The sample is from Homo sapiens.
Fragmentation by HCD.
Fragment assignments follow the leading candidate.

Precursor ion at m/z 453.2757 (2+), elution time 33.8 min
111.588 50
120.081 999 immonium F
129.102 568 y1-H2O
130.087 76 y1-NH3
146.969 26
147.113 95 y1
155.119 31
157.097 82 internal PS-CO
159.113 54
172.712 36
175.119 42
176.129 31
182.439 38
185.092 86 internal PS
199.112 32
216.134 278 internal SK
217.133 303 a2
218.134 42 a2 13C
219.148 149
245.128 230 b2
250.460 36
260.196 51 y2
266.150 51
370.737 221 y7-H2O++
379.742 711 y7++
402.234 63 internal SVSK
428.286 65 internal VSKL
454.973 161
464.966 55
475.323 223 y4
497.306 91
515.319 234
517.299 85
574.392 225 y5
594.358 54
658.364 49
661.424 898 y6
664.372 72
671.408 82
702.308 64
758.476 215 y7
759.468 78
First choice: FPSVSKLK
Probability: 99%
Could also be: none in contention
Formula: C43H72N10O11
Mass error: -1.5 ppm
Bonds covered: 6 of 7
Observed mass: 904.537 Da
Order not fixed by the main ion series: S5-K6